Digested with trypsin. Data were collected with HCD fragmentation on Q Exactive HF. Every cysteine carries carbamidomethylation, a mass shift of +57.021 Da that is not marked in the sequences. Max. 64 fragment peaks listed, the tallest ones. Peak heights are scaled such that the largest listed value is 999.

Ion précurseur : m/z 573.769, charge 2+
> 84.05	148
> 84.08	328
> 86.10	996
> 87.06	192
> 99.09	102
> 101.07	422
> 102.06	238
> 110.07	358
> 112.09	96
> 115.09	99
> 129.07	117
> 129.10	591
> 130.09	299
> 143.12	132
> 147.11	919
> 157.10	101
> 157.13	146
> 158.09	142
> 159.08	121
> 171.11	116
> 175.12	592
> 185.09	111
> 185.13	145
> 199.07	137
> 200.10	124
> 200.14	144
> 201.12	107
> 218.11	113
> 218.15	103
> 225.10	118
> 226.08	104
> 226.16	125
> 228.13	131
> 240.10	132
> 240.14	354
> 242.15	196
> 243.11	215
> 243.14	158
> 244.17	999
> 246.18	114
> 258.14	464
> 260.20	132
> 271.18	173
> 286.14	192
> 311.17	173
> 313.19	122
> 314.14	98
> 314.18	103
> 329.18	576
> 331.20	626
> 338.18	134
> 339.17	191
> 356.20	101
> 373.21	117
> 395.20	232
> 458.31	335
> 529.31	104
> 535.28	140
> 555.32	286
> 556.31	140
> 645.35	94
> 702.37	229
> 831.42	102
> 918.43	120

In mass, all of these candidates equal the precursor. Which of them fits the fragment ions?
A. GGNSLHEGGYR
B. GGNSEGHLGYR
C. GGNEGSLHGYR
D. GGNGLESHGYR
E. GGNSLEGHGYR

B
Ion matches (b and y): 5 for A, 7 for B, 5 for C, 4 for D and 5 for E.

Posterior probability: 0.99
Peaks accounted for: imm. E-H2O at 84.05, imm. L/I at 86.10, a2 at 87.06, imm. E at 102.06, imm. H at 110.07, imm. R-NH3 at 112.09, y1-NH3 at 158.09, y1 at 175.12, y2 at 338.18, y3 at 395.20, y5 at 645.35, y6 at 702.37, y7 at 831.42, y8 at 918.43